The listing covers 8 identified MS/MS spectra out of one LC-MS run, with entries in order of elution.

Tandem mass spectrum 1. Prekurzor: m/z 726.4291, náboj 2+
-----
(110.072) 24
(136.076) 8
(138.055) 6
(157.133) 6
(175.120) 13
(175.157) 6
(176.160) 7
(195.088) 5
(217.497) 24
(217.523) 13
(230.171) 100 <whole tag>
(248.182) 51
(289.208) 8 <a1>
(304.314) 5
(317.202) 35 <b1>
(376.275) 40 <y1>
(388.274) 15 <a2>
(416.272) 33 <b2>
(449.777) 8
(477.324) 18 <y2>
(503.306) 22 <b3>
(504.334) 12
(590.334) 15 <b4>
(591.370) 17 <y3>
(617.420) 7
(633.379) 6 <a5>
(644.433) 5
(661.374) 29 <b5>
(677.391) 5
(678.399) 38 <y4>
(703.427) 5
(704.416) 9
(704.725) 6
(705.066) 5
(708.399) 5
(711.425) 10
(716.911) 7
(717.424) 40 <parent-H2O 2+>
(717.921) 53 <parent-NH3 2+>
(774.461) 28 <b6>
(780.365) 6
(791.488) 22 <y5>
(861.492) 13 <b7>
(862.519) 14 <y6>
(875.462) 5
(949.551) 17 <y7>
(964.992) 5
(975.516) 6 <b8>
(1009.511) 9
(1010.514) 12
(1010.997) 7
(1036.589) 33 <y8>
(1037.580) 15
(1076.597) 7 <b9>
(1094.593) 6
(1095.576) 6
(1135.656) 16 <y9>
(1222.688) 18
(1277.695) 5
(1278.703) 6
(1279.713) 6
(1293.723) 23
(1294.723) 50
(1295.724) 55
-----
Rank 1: (tmt)-SVSSALSNTK(tmt)
Estimated probability: 99%
Alternatives: -

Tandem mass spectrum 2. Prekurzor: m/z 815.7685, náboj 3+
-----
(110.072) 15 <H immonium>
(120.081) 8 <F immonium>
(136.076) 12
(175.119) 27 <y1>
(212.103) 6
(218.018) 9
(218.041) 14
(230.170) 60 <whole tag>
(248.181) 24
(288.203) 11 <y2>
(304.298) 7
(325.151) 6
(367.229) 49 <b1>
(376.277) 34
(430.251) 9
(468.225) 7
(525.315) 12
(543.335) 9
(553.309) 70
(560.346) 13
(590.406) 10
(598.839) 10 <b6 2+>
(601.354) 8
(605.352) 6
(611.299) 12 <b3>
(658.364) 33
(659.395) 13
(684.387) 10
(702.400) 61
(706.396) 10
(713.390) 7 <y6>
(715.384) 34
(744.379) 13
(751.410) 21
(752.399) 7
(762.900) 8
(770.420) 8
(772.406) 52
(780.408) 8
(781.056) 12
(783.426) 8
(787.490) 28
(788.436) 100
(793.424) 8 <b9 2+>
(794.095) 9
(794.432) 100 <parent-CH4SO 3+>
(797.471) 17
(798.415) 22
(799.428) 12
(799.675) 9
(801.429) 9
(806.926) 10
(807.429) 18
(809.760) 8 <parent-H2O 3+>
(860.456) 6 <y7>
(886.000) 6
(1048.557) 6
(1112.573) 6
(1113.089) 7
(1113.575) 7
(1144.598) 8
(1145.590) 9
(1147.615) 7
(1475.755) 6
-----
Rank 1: (tmt)-HEDLK(tmt)DM(ox)LEFPAQELR
Estimated probability: 90%
Alternatives: -

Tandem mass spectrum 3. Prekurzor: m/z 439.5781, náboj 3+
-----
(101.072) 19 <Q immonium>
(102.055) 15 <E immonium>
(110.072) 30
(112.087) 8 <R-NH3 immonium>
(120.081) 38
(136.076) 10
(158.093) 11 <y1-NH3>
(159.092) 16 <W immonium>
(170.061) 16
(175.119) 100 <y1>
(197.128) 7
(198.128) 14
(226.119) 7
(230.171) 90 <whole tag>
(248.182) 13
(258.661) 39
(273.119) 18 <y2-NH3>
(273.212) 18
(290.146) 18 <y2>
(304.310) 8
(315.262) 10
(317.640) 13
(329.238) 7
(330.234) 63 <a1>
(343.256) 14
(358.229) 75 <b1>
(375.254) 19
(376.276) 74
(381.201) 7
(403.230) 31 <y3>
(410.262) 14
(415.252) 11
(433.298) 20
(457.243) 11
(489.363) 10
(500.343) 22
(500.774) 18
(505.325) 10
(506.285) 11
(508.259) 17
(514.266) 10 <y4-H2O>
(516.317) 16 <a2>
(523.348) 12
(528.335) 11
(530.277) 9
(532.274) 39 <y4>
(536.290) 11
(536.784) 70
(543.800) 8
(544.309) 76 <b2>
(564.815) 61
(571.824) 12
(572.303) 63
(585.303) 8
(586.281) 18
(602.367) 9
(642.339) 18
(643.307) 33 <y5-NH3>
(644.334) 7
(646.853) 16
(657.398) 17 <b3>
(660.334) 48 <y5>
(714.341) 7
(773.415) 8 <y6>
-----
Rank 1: (tmt)-QWLQEIDR
Estimated probability: 99%
Alternatives: -

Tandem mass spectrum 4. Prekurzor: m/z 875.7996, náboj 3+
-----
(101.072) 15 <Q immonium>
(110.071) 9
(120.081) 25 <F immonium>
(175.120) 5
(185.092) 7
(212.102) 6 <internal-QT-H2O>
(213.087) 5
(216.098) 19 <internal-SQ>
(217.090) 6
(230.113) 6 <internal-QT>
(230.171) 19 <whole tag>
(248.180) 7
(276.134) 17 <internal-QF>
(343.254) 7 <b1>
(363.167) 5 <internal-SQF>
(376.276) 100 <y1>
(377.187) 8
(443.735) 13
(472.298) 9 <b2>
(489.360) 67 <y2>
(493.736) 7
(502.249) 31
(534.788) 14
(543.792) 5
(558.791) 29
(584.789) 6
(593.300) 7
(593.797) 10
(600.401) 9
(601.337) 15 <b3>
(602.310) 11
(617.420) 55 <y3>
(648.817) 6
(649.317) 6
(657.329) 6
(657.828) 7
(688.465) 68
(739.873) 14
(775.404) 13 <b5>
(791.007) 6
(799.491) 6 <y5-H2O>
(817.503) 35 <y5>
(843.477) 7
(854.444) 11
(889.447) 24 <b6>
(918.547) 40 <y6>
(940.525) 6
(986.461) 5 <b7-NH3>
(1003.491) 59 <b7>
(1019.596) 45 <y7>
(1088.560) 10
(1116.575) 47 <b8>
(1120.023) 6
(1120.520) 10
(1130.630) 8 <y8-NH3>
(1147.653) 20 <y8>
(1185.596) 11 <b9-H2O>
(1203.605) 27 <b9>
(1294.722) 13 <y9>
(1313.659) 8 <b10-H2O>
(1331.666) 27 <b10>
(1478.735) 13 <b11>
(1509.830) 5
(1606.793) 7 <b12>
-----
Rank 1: (tmt)-LEESSNNLSQFQTTEAQLK(tmt)
Estimated probability: 99%
Alternatives: -

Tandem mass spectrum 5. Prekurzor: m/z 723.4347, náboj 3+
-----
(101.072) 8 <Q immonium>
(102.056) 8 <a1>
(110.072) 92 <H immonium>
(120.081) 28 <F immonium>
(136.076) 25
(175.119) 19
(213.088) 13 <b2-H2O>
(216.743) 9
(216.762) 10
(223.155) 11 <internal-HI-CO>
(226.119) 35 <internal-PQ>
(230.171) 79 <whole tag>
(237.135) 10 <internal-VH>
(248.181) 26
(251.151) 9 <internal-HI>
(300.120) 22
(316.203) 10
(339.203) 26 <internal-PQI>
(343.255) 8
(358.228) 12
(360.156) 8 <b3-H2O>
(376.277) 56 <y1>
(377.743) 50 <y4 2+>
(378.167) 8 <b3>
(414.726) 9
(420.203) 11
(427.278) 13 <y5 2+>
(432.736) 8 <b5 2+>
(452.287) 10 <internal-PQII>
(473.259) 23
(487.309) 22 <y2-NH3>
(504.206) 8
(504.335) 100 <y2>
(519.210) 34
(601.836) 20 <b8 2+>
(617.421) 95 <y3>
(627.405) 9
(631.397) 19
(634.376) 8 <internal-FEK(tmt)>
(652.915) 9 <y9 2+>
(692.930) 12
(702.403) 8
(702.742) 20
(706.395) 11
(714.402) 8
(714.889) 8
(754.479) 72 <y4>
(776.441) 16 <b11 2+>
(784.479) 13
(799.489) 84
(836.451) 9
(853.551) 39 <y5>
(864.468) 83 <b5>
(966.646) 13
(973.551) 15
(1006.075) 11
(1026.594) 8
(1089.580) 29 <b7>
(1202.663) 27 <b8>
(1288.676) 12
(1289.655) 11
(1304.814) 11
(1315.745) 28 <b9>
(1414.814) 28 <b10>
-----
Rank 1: (ac)-STFEK(tmt)PQIIVHIQK(tmt)
Estimated probability: 99%
Alternatives: -

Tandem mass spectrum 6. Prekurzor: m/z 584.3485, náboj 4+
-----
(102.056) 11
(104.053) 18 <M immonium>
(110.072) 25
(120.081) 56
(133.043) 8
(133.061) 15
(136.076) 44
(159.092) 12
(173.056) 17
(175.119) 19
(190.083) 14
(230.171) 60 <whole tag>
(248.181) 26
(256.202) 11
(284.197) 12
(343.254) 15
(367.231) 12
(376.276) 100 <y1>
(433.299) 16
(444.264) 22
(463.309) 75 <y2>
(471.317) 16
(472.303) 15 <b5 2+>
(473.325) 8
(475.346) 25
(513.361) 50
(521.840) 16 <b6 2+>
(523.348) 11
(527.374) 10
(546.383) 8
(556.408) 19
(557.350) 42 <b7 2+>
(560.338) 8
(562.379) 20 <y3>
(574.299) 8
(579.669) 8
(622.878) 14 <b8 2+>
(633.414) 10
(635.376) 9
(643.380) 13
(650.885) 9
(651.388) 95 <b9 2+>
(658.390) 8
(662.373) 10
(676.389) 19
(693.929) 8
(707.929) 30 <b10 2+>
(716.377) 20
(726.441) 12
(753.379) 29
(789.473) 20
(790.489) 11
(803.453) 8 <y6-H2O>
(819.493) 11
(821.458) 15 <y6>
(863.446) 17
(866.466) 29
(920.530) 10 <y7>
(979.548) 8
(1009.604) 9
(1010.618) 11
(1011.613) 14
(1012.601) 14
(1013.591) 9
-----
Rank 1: (tmt)-K(tmt)ADIGVAMGIVGSDVSK(tmt)
Estimated probability: 99%
Alternatives: -

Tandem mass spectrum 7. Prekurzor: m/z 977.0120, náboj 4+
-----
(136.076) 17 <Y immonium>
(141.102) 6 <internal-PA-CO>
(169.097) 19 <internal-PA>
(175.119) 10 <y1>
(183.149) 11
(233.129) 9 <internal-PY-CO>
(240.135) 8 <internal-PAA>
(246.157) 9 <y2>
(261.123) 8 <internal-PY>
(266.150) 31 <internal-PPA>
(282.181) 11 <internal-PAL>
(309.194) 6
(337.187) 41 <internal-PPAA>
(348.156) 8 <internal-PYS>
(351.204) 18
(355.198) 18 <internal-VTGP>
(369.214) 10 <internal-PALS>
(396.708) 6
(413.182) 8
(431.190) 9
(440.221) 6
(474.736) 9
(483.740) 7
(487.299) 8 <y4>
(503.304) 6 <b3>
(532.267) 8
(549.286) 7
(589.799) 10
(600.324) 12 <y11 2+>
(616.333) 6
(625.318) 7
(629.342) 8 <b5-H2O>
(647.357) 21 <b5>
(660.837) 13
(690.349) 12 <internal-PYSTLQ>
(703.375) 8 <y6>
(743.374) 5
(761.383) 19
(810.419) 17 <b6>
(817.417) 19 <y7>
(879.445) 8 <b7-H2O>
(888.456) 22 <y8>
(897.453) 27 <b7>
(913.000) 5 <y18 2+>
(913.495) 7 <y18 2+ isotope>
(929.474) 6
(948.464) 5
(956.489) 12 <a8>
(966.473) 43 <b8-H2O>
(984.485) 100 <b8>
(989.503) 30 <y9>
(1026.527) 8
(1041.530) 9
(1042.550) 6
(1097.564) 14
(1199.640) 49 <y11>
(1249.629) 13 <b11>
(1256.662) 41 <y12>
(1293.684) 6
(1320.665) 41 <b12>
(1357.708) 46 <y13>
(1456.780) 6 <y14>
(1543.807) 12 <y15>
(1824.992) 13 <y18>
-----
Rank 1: (tmt)-TTAGSYSSPPAAPYSTLQAPALSVTGPITANSEQIAR
Estimated probability: 99%
Alternatives: -

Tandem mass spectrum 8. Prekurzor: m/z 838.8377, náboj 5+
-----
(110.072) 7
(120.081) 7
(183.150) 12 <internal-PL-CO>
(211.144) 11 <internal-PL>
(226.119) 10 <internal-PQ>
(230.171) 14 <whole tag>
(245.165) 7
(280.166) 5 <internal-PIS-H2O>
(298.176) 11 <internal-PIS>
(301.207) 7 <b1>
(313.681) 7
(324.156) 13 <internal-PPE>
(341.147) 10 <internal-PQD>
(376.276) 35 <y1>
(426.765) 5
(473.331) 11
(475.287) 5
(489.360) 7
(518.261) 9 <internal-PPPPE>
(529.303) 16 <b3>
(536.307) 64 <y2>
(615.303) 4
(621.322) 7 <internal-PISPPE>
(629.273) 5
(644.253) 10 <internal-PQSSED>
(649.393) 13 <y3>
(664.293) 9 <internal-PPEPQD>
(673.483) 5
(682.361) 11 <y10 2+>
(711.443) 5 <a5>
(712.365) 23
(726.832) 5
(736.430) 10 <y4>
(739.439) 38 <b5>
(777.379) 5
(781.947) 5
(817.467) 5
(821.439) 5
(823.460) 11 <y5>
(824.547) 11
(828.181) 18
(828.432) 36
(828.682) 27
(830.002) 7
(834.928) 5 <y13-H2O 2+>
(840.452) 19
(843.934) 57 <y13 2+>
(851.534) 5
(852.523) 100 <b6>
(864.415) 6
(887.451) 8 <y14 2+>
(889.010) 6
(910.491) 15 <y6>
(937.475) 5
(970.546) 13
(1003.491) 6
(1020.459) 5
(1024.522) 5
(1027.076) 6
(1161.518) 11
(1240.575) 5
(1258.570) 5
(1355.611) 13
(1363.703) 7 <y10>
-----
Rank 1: (tmt)-APMPLLPPPPPPEPQSSEDPISPPEPQDLSSSIC(cam)K(tmt)
Estimated probability: 90%
Alternatives: -

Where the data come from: Sample species: Rattus norvegicus. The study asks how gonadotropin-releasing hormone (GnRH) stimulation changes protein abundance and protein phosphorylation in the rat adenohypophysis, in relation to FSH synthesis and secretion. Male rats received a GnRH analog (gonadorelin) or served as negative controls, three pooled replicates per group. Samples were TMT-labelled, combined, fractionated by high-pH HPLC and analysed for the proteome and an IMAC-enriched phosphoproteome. Recorded for this sample: material: adenohypophysis; multiplexed conditions: negative control and GnRH (gonadorelin) treated. Digestion was done with trypsin. Spectra from Q Exactive HF, fragmentation method HCD.